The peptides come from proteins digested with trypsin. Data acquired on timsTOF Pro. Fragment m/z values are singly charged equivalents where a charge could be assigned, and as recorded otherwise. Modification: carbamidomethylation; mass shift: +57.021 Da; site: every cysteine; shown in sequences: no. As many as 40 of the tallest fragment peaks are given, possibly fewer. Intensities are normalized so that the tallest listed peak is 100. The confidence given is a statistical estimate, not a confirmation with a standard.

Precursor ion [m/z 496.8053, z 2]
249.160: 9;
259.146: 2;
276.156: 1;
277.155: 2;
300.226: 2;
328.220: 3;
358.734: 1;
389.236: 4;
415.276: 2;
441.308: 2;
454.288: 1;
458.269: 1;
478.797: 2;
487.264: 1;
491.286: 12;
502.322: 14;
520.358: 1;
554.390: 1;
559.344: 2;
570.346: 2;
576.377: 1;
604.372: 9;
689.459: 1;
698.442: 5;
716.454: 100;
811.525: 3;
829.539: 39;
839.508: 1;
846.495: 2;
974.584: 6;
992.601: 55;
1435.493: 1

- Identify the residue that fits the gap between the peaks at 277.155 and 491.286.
  The peaks are 214.131 apart, matching lysine (K) with hydroxyisobutyrylation with residue mass 214.132.

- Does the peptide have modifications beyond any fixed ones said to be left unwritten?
  Yes, it carries hydroxyisobutyrylation on K3.

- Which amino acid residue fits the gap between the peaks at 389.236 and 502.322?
  gap=113.086; residue=leucine or isoleucine (L/I); residue mass=113.084

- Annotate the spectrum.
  {"276.156": "y2", "389.236": "y3", "502.322": "y4", "716.454": "y5", "358.734": "y5²⁺", "829.539": "y6", "415.276": "y6²⁺", "277.155": "b2", "491.286": "b3", "604.372": "b4", "846.495": "b6", "698.442": "y5-H2O", "811.525": "y6-H2O", "259.146": "b2-H2O", "249.160": "a2", "576.377": "a4", "992.601": "prec", "441.308": "int(LK[+86.0368]I)", "554.390": "int(LK[+86.0368]II)", "570.346": "int(K[+86.0368]IIE)"}

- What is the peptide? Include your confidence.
    YLK[+86.0368]IIEK (strong, 90%)